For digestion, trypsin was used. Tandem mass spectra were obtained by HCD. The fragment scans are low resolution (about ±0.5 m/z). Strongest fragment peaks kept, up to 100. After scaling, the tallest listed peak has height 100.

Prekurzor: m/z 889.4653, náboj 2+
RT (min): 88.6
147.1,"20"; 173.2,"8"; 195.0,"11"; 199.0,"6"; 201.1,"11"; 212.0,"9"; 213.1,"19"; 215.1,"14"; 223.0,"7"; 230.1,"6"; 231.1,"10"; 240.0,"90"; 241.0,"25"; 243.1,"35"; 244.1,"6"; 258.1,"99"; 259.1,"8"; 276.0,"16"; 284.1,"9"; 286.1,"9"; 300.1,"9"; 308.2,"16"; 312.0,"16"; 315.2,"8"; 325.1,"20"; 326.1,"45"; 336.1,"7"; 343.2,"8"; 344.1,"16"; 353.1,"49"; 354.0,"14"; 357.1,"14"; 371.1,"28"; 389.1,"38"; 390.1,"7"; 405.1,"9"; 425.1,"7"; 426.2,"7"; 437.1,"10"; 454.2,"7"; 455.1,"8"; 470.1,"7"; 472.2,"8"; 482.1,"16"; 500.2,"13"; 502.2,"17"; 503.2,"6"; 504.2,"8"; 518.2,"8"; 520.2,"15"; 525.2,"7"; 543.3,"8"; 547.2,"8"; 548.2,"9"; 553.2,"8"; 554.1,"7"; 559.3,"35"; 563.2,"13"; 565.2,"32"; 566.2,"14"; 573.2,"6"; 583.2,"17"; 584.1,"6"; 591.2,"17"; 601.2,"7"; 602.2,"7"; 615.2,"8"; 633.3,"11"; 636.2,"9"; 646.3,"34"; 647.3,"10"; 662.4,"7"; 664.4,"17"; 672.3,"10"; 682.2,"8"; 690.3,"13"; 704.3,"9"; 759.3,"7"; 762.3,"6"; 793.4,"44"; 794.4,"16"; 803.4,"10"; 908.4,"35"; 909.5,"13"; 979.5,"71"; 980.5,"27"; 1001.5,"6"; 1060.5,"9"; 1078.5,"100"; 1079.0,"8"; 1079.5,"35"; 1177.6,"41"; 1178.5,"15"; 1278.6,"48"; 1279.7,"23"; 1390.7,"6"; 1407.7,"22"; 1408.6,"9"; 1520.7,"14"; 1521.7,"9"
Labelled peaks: y1 (147.1), y2 (276.0), y3 (389.1), y4 (502.2), y5 (559.3), y6 (646.3), y7 (793.4), y8 (908.4), y9 (979.5), y10 (1078.5), y11 (1177.6), y12 (1278.6), y13 (1407.7), y13(2+) (704.3), y14 (1520.7), b2 (258.1), b3 (371.1), b4 (500.2), b5 (601.2), y10-18 (1060.5), y13-17 (1390.7), b2-18 (240.0), b3-18 (353.1), b4-18 (482.1), b5-18 (583.2), b6-18 (682.2), a2 (230.1), a3 (343.2), a4 (472.2), a5 (573.2), a6 (672.3), b3-18 13C (354.0), y3 13C (390.1), y4 13C (503.2), y6 13C (647.3), y7 13C (794.4), y8 13C (909.5), y9 13C (980.5), y11 13C (1178.5), y12 13C (1279.7), y13 13C (1408.6), y14 13C (1521.7)
Likeliest peptide: EQLETVVADFSGLLEK, very high, 99%
PTMs: none; Formula: C79H128N18O28; Monoisotopic mass: 1776.9145 Da; Matched intensity: 61%; Bond coverage: 14 of 15; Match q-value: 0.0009; Cleavage: one end was not made by the enzyme; Order taken from the database: E1-Q2